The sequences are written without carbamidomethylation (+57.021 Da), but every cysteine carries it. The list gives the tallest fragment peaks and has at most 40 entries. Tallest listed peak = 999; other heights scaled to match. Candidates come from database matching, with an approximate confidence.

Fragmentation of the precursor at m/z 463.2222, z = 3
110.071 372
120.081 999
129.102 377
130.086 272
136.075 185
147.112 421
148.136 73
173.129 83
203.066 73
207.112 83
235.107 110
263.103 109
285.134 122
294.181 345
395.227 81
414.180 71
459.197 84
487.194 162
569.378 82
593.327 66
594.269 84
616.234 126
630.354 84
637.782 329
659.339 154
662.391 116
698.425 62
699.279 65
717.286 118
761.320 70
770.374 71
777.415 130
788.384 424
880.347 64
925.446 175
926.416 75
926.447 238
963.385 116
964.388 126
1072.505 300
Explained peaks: 147.11 -> y1+ +K, 294.18 -> y2+ +F, 395.23 -> y3+ +T, 659.34 -> y5+ +TY, 788.38 -> y6+ +E, 925.45 -> y7+ +H, 1072.51 -> y8+ +F, 594.27 -> y9++ +D, 637.78 -> y10++ +S, 129.10 -> y1-H2O+, 130.09 -> y1-NH3+, 770.37 -> y6-H2O+, 173.13 -> a2+, 203.07 -> int. SD, 235.11 -> int. DF-CO, 263.10 -> int. DF, 285.13 -> int. FH, 487.19 -> int. SDFH, 110.07 -> immonium H, 120.08 -> immonium F, 136.08 -> immonium Y
Top candidate: ISDFHETYTFK 99%
Mods: none; Chemical formula: C65H90N14O20; Precursor mass error: -0.6 ppm; Intensity explained: 74%; Cleavages seen: 9 of 10; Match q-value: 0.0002; Measured neutral mass: 1386.645 Da

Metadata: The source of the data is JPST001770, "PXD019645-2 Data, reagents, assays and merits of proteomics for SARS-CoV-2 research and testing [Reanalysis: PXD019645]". Protease for the digest: trypsin. Acquisition was done on Orbitrap Fusion Lumos.